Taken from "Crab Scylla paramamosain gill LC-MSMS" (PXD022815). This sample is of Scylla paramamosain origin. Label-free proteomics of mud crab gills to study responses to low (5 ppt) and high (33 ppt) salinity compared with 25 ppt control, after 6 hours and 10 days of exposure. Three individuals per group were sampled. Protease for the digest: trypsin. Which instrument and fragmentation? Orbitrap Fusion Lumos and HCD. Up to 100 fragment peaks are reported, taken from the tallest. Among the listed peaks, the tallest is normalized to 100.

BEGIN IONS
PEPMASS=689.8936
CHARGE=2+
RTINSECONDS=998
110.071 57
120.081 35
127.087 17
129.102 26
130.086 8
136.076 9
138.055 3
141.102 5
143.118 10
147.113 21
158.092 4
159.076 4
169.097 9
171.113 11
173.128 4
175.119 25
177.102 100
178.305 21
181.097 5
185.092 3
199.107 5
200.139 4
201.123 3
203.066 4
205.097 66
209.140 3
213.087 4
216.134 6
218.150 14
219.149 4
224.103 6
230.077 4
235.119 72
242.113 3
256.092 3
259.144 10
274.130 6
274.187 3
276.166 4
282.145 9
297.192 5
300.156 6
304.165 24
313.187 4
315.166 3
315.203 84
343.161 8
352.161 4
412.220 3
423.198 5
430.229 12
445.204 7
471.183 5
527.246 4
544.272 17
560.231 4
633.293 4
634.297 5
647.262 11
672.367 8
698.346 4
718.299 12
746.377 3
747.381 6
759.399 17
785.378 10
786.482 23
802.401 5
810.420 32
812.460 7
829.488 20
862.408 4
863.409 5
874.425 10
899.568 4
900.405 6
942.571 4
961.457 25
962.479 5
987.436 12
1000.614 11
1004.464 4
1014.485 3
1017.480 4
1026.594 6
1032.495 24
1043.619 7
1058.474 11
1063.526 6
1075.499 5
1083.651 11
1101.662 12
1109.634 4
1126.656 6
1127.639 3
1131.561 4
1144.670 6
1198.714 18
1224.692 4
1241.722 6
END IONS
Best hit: HPTTLPSK(+43.01)TVVR
Posterior probability: 0.90
Alternative assignments: none in contention
Modifications: carbamylation on K8
Molecular formula: C60H103N19O18
Calculated monoisotopic mass: 1377.7728 Da
Explained intensity: 19%
Bonds covered: 7 of 11
Source protein: 2-oxoglutarate dehydrogenase complex component E1 (O3P69_000035, A0AAW0UVU4)
Residues: 168-179
Protein's organism: Scylla paramamosain
Observed mass: 1377.773 Da
Peaks accounted for:
- 110.071: imm. H
- 158.092: y1-NH3
- 175.119: y1
- 235.119: b2
- 274.187: y2
- 812.460: y7-NH3
- 829.488: y7
- 942.571: y8
- 1026.594: y9-NH3
- 1043.619: y9
- 1126.656: y10-H2O
- 1127.639: y10-NH3
- 1144.670: y10
- 1224.692: y11-NH3
- 1241.722: y11